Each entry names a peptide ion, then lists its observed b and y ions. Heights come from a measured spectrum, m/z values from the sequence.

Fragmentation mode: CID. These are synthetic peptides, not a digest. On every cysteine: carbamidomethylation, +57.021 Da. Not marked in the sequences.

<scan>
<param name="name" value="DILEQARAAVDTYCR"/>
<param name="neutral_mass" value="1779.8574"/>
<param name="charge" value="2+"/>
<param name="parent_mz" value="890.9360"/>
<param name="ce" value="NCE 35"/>
<mass>1182.568 1182.611 833.422 599.261 599.304 655.817 1067.584 955.430 714.288 826.442 813.356 884.393 1283.659 1446.722 776.880 968.516 1606.753 498.213 591.788 591.809 670.341 556.269 471.245 1111.531 342.202 335.150 897.479 642.333 720.338 442.700 534.296 484.762 1439.670 478.219 449.243 1665.838 1552.754 1310.627</mass>
<rel>100 100 93 92 92 19 18 11 9 6 5 4 4 4 4 4 3 2 2 2 1 1 1 1 1 1 1 1 1 1 1 1 1 1 1 1 1 1</rel>
<ion>"y10" "b11" "y14^2" "y4" "b5" "y11^2" "b10" "y8" "y5" "b7" "y6" "y7" "b12" "b13" "y13^2" "b9" "b14" "y3" "y10^2" "b11^2" "b6" "y9^2" "b4" "y9" "b3" "y2" "b8" "b12^2" "y12^2" "y7^2" "b10^2" "b9^2" "y12" "y8^2" "b8^2" "y14" "y13" "y11"</ion>
</scan>

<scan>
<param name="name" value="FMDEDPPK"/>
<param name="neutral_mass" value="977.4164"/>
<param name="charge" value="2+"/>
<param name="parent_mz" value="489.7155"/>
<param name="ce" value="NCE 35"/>
<mass>341.218 638.213 700.315 279.116 831.355 394.143 585.288 832.318 456.245 244.166 523.186 735.265 416.181 147.113 293.148 350.661</mass>
<rel>100 94 56 11 4 3 3 2 2 2 2 1 1 1 1 1</rel>
<ion>"y3" "b5" "y6" "b2" "y7" "b3" "y5" "b7" "y4" "y2" "b4" "b6" "y7^2" "y1" "y5^2" "y6^2"</ion>
</scan>

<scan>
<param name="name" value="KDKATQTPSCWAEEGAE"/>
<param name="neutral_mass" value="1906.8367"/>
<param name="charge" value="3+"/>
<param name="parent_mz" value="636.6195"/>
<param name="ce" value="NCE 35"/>
<mass>880.899 845.380 816.870 752.348 687.827 1135.436 652.309 387.211 605.241 405.162 534.204 559.269 336.687 276.119 791.321 479.254 1236.484 219.098 773.415 544.309 890.378 832.865 951.351 435.738 443.261 1117.531 1038.383 672.367 372.224 272.658 244.129 957.500 222.134 1364.542</mass>
<rel>100 25 20 8 6 4 4 3 3 2 2 2 2 2 1 1 1 1 1 1 1 1 1 1 1 1 1 1 1 1 1 1 1 1</rel>
<ion>"b16^2" "b15^2" "b14^2" "b13^2" "b12^2" "y10" "b11^2" "b7^2" "y6" "y4" "y5" "b10^2" "b6^2" "y3" "y7" "b9^2" "y11" "y2" "b7" "b5" "y16^2" "y15^2" "y8" "b8^2" "b4" "b10" "y9" "b6" "b3" "b5^2" "b2" "b9" "b4^2" "y12"</ion>
</scan>

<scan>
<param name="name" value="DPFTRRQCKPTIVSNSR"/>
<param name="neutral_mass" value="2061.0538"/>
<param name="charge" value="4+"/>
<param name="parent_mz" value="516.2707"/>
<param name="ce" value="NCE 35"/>
<mass>463.226 463.235 562.294 500.930 501.291 750.891 645.335 595.298 376.194 694.349 482.593 675.378 533.952 617.304 617.332 281.651 437.243 387.206 175.119 800.425 534.627 531.251 643.825 649.683 581.306 429.552 387.873 568.309 213.087 461.203 338.193 262.151 397.201 360.155 232.117 258.473 801.436 776.426 723.386 773.405 354.503 301.159 334.529 873.479 309.156 901.464 925.494 944.478 974.021 1161.604 1001.574</mass>
<rel>100 100 46 25 25 14 13 12 9 9 8 8 7 7 7 5 4 4 4 3 3 3 3 3 3 3 3 2 2 2 2 2 2 1 1 1 1 1 1 1 1 1 1 1 1 1 1 1 1 1 1</rel>
<ion>"y4" "b11^3" "y5" "b12^3" "y9^2" "b12^2" "y11^2" "b9^2" "y3" "b11^2" "y12^3" "y6" "b13^3" "b5" "y15^3" "y5^2" "y8^2" "b6^2" "y1" "b13^2" "y13^3" "b8^2" "b10^2" "y16^3" "y10^2" "b10^3" "y10^3" "y14^3" "b2" "b4" "y6^2" "y2" "b9^3" "b3" "y4^2" "b6^3" "y13^2" "y7" "y12^2" "b6" "b8^3" "b7^3" "y9^3" "y8" "b5^2" "b7" "y15^2" "b16^2" "y16^2" "y10" "y9"</ion>
</scan>

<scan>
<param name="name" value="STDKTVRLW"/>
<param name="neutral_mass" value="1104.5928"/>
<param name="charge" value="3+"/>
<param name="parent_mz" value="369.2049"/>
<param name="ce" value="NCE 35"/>
<mass>459.264 474.282 573.351 674.398 337.703 318.181 432.209 533.257 287.179 237.645 802.493 216.608 632.325 788.426 917.520</mass>
<rel>100 14 8 6 5 3 2 2 1 1 1 1 1 1 1</rel>
<ion>"y7^2" "y3" "y4" "y5" "y5^2" "y2" "b4" "b5" "y4^2" "y3^2" "y6" "b4^2" "b6" "b7" "y7"</ion>
</scan>

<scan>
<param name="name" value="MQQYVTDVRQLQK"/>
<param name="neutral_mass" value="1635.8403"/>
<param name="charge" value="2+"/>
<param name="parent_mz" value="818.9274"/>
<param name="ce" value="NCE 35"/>
<mass>771.484 987.558 672.415 1086.627 1249.599 1249.690 689.378 551.228 388.165 388.255 886.510 753.407 1377.749 1362.683 1490.742 866.371 650.297 1121.541 561.274 625.303 625.349 751.344 275.171 260.106 681.845 516.314 965.440 386.245 443.759 494.283</mass>
<rel>100 92 74 44 41 41 40 25 24 24 24 18 18 18 17 16 16 12 11 10 10 10 10 10 9 8 7 2 1 1</rel>
<ion>"y6" "y8" "y5" "y9" "b10" "y10" "y11^2" "b4" "b3" "y3" "y7" "y12^2" "y11" "b11" "b12" "b7" "b5" "b9" "b9^2" "b10^2" "y10^2" "b6" "y2" "b2" "b11^2" "y4" "b8" "y6^2" "y7^2" "y8^2"</ion>
</scan>